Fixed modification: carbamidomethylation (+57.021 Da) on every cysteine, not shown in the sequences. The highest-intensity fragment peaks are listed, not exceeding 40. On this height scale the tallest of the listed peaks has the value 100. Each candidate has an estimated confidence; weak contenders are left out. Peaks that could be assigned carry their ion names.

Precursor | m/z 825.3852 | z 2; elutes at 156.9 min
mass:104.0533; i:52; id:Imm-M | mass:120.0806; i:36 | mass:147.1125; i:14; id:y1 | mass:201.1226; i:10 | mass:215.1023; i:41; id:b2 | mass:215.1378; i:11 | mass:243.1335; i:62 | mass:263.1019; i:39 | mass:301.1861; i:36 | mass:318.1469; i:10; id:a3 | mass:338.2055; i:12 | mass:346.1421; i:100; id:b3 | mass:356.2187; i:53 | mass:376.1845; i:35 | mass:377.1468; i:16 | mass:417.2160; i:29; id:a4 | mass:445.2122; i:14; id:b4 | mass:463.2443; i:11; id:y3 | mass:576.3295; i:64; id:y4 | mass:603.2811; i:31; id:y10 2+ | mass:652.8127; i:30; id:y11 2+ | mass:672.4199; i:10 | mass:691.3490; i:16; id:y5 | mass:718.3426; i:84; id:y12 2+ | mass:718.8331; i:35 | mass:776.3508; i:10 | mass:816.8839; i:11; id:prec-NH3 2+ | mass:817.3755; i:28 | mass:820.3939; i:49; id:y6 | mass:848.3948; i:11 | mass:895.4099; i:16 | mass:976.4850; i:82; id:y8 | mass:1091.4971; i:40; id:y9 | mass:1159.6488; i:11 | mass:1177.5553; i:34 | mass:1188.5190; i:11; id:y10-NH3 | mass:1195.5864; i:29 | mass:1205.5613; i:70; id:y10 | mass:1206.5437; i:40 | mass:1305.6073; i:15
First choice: VDMVNDGVEDLRCK
Confidence: 0.99
Next best: none found
Bond coverage: 10 of 13
Precursor neutral mass: 1648.756 Da

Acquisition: organism=Homo sapiens. The sample: material: colorectal tissue, microdissected cells (FFPE); clinical group: adenoma. Frag. method: HCD.